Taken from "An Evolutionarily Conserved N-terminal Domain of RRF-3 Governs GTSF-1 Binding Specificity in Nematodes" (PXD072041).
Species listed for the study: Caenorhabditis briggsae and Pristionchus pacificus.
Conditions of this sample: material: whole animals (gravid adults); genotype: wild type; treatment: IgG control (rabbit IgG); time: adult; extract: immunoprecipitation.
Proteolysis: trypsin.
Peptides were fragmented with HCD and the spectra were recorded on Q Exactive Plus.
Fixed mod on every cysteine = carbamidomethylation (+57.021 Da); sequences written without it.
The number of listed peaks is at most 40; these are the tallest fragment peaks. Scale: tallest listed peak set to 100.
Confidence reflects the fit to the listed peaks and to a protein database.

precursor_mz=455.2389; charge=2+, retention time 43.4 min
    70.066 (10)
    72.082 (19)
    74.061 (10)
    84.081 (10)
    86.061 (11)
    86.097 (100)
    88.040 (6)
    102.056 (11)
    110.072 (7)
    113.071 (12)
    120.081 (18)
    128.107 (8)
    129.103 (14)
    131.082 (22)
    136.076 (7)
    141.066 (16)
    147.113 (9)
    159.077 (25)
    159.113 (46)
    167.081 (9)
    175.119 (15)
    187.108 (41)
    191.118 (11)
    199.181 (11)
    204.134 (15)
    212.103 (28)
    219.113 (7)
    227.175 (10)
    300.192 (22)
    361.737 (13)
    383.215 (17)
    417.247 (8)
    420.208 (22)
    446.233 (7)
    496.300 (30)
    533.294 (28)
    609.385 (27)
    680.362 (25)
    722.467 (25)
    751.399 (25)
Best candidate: GTAFLSEGK (confidence 99%)
Calculated mass: 908.4603 Da; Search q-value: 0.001; Protein: peptidylprolyl isomerase (WBGene00091626, A0A2A6C101); Protein positions: 264-272; Protein's organism: Pristionchus pacificus; Order taken from the database: G1-T2, S6-E7
Fragment matches:
74.06: Imm-T
84.08: Imm-K-NH3
86.10: Imm-L/I
102.06: Imm-E
120.08: Imm-F
129.10: y1-H2O
131.08: a2
141.07: b2-H2O
147.11: y1
159.08: b2
187.11: y2-NH3
191.12: internal AF-CO
204.13: y2
212.10: b3-H2O
219.11: internal AF
420.21: y4
446.23: precursor-H2O(2+)
533.29: y5
680.36: y6
751.40: y7